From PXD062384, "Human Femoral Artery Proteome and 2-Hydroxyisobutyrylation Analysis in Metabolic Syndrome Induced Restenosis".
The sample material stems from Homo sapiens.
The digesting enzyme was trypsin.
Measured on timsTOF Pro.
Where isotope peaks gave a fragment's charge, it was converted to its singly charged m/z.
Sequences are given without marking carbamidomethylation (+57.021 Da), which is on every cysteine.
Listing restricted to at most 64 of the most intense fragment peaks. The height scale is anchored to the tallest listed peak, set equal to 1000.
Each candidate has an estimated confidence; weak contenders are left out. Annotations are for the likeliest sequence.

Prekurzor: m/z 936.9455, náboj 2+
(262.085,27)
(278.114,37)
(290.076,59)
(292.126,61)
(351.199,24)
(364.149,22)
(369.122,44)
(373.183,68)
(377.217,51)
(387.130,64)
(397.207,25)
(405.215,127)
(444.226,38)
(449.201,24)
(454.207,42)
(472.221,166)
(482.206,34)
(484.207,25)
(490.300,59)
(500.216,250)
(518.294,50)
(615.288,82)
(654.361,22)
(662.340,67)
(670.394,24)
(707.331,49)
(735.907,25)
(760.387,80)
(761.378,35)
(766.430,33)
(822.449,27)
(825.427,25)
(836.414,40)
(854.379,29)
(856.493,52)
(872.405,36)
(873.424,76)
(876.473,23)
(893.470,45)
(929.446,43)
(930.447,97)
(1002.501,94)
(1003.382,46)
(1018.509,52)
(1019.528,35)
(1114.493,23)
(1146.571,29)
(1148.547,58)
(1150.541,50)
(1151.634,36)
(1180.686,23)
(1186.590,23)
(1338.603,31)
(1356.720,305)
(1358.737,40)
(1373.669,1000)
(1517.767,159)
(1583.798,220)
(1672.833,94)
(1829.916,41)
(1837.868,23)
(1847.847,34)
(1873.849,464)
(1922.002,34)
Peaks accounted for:
m/z 662.340: y5+
m/z 873.424: y7+
m/z 930.447: y8+
m/z 1148.547: y10+
m/z 1373.669: y12+
m/z 1583.798: y14+
m/z 290.076: b2+
m/z 387.130: b3+
m/z 500.216: b4+
m/z 872.405: b7+
m/z 1114.493: b10+
m/z 369.122: b3-H2O+
m/z 482.206: b4-H2O+
m/z 707.331: b6-H2O+
m/z 854.379: b7-H2O+
m/z 262.085: a2+
m/z 472.221: a4+
m/z 373.183: internal PQF
m/z 615.288: internal PQFAGN
m/z 654.361: internal PIPQFA
Best hit: ECPIPQFAGNPPMTWK
Conf.: firm, 99%
Competing matches: none
Modified residues: only the fixed ones
Matched intensity: 48%
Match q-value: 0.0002
Neutral mass: 1871.876 Da